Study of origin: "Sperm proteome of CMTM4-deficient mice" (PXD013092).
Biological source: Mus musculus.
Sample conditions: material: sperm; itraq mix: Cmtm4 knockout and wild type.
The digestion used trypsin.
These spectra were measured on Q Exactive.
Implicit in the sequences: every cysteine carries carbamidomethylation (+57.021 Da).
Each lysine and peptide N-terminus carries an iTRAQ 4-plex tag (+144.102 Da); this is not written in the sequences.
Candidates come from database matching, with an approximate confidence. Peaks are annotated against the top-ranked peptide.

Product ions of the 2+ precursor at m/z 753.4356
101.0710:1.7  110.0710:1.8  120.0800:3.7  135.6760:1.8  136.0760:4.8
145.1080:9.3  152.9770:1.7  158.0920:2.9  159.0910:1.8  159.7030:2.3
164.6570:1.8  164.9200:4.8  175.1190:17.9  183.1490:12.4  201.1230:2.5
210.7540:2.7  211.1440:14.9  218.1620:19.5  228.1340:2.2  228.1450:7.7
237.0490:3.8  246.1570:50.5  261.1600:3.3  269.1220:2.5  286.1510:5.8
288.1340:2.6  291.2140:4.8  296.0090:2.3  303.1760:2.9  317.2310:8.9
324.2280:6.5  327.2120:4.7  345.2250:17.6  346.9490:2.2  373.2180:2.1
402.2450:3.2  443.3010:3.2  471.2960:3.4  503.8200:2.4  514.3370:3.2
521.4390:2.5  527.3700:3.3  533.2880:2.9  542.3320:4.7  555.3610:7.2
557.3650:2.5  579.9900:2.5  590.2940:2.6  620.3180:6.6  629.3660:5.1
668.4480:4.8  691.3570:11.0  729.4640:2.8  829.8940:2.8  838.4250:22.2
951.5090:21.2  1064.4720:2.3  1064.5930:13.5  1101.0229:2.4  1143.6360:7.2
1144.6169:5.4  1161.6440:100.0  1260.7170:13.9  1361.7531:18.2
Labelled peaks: 1161.6440 y(10), 246.1570 b(1), 838.4250 y(7), 951.5090 y(8), 218.1620 a(1), 175.1190 y(1), 345.2250 b(2), 211.1440 internal PL, 1260.7170 y(11), 1064.5930 y(9), 183.1490 internal PL-CO, 691.3570 y(6), 145.1080 whole tag, 317.2310 a(2), 555.3610 b(4), 1143.6360 y(10)-H2O, 620.3180 y(5), 324.2280 internal PLL, 286.1510 y(2)-NH3, 1144.6169 y(10)-NH3, 629.3660 internal PLLFAS, 668.4480 b(5), 542.3320 internal PLLFA, 327.2120 b(2)-H2O, 120.0800 immonium F, 471.2960 internal PLLF, 527.3700 a(4), 261.1600 internal LF, 402.2450 y(3), 533.2880 y(4), 303.1760 y(2), 158.0920 y(1)-NH3, 228.1340 internal VQ, 101.0710 immonium Q
Proposed sequence: TVPLLFASMVQR
Est. probability: 99%
Modifications: only the fixed ones; Chemical formula: C66[13C]3H116N17[15N]O17S; Calculated mass: 1504.8558 Da; Precursor mass error: +0.6 ppm; Share of listed intensity explained: 81%; Cleavages seen: 11 of 11; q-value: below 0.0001; Protein: Long-chain fatty acid transport protein 4 (Slc27a4, Q91VE0); Location: 75-86; Measured neutral mass: 1504.857 Da; Residues whose order the peaks leave open: none